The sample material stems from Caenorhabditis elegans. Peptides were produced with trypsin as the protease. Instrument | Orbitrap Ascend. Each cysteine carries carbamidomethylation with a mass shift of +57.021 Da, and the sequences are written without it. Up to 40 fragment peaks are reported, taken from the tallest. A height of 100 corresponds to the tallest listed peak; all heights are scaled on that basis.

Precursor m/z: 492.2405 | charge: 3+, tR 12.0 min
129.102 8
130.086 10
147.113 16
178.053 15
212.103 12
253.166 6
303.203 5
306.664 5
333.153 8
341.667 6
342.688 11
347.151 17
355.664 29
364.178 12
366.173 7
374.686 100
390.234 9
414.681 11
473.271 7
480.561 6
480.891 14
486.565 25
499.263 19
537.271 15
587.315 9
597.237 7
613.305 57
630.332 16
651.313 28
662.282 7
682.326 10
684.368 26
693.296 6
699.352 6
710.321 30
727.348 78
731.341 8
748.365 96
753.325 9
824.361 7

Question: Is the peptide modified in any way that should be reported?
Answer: Modified: yes (oxidation on M9).

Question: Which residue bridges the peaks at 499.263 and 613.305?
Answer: Between the peaks lies a gap of 114.042, matching asparagine (N), for which the residue mass is 114.043.

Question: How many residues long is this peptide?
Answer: Residue count: 13.

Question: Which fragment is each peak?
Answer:
mz,ion
129.102,y1-H2O
130.086,y1-NH3
147.113,y1
212.103,int(NP)
253.166,b2-NH3
303.203,y3
342.688,y7-CH4SO++
355.664,b6-NH3++
364.178,b6++
366.173,y7-NH3++
374.686,y7++
390.234,y4
473.271,y5-CH4SO
486.565,precursor-NH3+++
499.263,b4
537.271,y5
587.315,y6-CH4SO
613.305,b5
651.313,y6
684.368,y7-CH4SO
699.352,a6
710.321,b6-NH3
727.348,b6
731.341,y7-NH3
748.365,y7

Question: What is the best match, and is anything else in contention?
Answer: IRNDNNPNM[Oxidation]SGVK
Confidence: secure
Other candidates: nothing close

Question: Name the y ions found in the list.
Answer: y1, y3, y4, y5, y6 and y7.

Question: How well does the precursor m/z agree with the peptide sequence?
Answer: m/z (calc) = 492.2404; error = +0.2 ppm.

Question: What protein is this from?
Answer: Chromosome condensation protein dpy-27 (dpy-27, P48996), residues 771 to 783.